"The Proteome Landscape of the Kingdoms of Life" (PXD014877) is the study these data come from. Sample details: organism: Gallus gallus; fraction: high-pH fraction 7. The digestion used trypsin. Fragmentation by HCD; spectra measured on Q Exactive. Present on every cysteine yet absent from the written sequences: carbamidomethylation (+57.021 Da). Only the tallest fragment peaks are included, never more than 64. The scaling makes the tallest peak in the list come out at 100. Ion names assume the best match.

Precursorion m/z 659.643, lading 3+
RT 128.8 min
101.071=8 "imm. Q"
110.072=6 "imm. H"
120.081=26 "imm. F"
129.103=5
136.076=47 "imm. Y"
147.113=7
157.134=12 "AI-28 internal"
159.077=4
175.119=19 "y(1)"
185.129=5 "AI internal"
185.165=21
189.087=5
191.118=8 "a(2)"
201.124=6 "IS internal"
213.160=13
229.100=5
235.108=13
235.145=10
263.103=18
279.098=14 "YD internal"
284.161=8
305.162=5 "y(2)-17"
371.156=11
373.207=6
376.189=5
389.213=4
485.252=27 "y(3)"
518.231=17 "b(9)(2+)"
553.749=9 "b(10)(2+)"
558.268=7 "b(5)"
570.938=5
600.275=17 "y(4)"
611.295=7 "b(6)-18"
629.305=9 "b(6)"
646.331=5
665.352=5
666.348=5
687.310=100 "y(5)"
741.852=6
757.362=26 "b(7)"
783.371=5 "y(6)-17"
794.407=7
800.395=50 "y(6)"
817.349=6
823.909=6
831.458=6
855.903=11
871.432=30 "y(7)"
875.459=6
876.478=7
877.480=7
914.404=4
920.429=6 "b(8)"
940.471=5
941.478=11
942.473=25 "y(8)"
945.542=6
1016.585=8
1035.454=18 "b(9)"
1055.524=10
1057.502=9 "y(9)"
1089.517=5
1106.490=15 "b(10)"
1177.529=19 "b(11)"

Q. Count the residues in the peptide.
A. Residues: 17.

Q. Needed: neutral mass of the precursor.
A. Neutral mass = 3 × (m/z − 1.00728) = 1975.907 Da.

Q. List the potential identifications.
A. AFTHTAQYDAAISDYFR - 0.99

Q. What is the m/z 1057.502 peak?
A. m/z 1057.502: y(9), the last 9 residues (DAAISDYFR), charge 1+.